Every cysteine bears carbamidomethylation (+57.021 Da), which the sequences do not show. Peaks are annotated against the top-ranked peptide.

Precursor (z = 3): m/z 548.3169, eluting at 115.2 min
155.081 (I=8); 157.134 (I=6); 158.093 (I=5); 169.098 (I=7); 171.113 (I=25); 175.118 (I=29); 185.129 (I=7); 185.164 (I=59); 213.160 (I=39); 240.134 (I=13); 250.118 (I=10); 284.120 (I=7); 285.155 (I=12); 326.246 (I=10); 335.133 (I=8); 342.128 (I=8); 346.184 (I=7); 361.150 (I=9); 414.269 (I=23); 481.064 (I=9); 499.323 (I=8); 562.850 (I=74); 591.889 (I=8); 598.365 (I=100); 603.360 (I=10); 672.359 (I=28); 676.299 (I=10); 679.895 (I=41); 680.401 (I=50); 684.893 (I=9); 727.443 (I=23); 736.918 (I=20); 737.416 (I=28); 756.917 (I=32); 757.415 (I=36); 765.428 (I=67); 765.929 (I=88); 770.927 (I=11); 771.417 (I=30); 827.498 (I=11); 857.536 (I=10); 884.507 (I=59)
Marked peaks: internal-AI-CO 157.134, y1-NH3 158.093, internal-PA 169.098, b2 171.113, y1 175.118, internal-AI 185.129, b3 285.155, internal-GNY 335.133, y11²⁺ 562.850, y12²⁺ 598.365, y13²⁺ 679.895, y13²⁺ isotope 680.401, y7 727.443, y14²⁺ 736.918, y14²⁺ isotope 737.416, y15-NH3²⁺ 756.917, y15-NH3²⁺ isotope 757.415, y15²⁺ 765.428, y15²⁺ isotope 765.929
Shortlist:
1. LGNYAGAIRPAILASR (confidence 0.90)
PTMs: none
Elemental formula: C73H123N23O20
Precursor error: -1.6 ppm
Cleavages seen: 7 of 15
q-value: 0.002
From protein: Tryptophan--tRNA ligase (trpS, Q9HVX6)
Protein positions: 17-32
Measured neutral mass: 1641.929 Da
Specificity: one end was not made by the enzyme
Residues whose order the peaks leave open: G6-R9, P10-S15

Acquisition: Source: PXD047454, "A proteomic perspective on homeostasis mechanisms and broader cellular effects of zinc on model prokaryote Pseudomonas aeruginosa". Sample origin: Pseudomonas aeruginosa PAO1. Sample conditions: material: cells; medium: M9 minimal medium; time: 16 h (mid-log phase). Peptides were produced with trypsin as the protease. The peptides were measured on Q Exactive.